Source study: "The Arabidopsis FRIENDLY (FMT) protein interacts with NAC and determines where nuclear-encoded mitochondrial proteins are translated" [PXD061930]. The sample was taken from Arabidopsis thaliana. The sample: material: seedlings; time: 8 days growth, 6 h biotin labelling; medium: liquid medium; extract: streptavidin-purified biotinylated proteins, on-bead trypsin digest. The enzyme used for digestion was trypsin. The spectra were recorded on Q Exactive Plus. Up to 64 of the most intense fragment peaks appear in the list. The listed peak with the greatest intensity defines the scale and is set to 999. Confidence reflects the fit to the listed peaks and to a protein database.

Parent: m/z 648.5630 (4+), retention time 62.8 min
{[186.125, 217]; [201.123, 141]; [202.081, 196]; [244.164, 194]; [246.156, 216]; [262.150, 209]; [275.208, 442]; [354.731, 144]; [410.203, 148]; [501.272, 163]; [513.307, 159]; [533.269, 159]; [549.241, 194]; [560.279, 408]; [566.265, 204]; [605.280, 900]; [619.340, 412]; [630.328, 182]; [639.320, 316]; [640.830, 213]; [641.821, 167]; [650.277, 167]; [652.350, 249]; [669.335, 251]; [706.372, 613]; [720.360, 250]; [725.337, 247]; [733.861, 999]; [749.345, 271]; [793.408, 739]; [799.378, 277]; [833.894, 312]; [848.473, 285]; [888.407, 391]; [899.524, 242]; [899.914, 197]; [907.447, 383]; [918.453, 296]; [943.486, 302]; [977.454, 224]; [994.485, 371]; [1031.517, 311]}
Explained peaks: 275.208 (y2), 619.340 (y5), 706.372 (y6), 793.408 (y7), 907.447 (y8), 994.485 (y9), 186.125 (b2), 899.524 (b9), 640.830 (b12++), 669.335 (b13++), 733.861 (b14++), 799.378 (b15++), 899.914 (b17++), 501.272 (y4-NH3), 977.454 (y9-NH3), 725.337 (b14-NH3++), 833.894 (b16-H2O++), 201.123 (internal TV), 202.081 (internal SN)
Suggested sequence: KGTVGLETIHEDGEMSNSSTQDKK
Conf.: strong
Next best: none
Modifications: none | Chemical formula: C105H175N31O43S | Calculated monoisotopic mass: 2590.2181 Da | Precursor error: +1.9 ppm | Order not fixed by the main ion series: K1-G2, T3-I9, H10-D12, T20-D22